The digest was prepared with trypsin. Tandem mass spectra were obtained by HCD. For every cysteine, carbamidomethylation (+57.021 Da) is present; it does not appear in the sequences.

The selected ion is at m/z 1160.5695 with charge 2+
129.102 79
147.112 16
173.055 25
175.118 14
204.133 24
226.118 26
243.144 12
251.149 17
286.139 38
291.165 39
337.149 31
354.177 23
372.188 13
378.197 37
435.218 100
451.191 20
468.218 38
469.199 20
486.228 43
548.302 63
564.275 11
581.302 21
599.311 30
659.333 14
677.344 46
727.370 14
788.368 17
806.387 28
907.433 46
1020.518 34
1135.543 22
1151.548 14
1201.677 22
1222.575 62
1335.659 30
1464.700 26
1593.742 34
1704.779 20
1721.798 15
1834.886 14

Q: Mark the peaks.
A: 129.102 y1-H2O, 147.112 y1, 204.133 y2, 243.144 internal NK, 291.165 y3, 354.177 b3-H2O, 372.188 b3, 378.197 y4, 435.218 y5, 468.218 b4-H2O, 469.199 b4-NH3, 486.228 b4, 548.302 y6, 581.302 b5-H2O, 599.311 b5, 659.333 y7-H2O, 677.344 y7, 727.370 b6, 788.368 y8-H2O, 806.387 y8, 907.433 y9, 1020.518 y10, 1135.543 y11, 1151.548 p-H2O++, 1222.575 y12, 1335.659 y13, 1464.700 y14, 1593.742 y15, 1704.779 y16-NH3, 1721.798 y16, 1834.886 y17

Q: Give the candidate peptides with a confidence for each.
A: ENKNLQEEISDLTEQ[Deamidated]LGSSGK
P(correct): 99%
Close rivals: none in contention

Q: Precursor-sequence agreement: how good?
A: Taking 1160.5612 as the calculated m/z, the error equals +7.2 ppm.

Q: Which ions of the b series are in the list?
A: b3, b4, b5 and b6.